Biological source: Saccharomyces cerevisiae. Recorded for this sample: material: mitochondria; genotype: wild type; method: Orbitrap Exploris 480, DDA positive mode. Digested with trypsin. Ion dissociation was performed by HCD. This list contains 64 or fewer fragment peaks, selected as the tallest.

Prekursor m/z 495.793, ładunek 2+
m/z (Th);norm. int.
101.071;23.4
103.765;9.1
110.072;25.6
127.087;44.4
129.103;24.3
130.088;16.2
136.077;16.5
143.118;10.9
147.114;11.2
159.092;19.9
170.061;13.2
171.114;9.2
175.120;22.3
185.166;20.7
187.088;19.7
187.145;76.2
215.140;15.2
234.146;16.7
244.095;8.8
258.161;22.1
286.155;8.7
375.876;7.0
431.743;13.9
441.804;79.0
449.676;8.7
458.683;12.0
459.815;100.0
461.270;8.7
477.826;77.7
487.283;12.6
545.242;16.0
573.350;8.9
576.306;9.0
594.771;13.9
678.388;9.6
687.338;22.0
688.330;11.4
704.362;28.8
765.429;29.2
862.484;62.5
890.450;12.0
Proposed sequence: KPSVLQYR, probability 95%
Mods: none
Chemical formula: C45H75N13O12
Intensity explained: 19%
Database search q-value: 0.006
From protein: Protein PET54 (PET54, P10834)
Protein's organism: Saccharomyces cerevisiae
Observed mass: 989.571 Da
Order not fixed by the main ion series: V4-Y7
What each peak is: 101.071 = immonium Q, 136.077 = immonium Y, 175.120 = y1, 431.743 = y7 2+, 487.283 = precursor-NH3 2+, 678.388 = y5, 765.429 = y6, 862.484 = y7